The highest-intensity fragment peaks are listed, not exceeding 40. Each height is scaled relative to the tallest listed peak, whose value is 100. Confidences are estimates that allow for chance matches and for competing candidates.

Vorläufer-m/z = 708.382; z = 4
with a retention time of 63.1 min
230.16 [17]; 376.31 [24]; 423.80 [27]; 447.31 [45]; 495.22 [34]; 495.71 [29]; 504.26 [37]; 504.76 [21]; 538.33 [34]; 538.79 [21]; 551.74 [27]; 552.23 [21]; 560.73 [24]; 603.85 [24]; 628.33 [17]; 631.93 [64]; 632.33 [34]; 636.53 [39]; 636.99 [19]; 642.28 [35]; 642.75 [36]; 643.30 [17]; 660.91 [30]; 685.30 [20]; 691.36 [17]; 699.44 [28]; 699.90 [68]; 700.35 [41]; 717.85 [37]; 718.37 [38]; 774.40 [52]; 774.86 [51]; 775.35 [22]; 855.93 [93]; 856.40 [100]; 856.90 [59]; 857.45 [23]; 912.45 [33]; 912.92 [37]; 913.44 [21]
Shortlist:
  [Acetyl]-MDIRPNHTIYINNMNDK[TMT6plex]IK[TMT6plex] (firm)
Modifications: acetylation on the N-terminus, a TMT 6/10/11-plex tag on K17 and a TMT 6/10/11-plex tag on K19
Elemental formula: C118[13C]8H206N32[15N]2O35S2
Calculated mass: 2829.5035 Da
Bond coverage: 8 of 18
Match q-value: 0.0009
Measured neutral mass: 2829.499 Da
Residues whose order the peaks leave open: M1-T8, I11-N12, N15-D16, K17-I18
Peak labels: 376.31 = y1; 423.80 = y3++; 538.33 = y5++; 603.85 = y6++; 660.91 = y7++; 774.40 = y9++; 856.40 = y10++; 912.92 = y11++; 560.73 = b9++; 642.28 = b10++; 551.74 = b9-H2O++; 504.26 = b8++ or b12+++

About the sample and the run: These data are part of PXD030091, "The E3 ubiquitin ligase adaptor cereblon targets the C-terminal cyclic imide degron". Organisms in this study: Homo sapiens and Bos taurus. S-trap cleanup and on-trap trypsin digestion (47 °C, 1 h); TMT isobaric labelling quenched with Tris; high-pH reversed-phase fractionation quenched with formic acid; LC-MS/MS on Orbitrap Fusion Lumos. enzyme=trypsin. Fragmentation was carried out by CID, with Orbitrap Fusion Lumos as the instrument. MS2 resolution: low (0.5 m/z tolerance).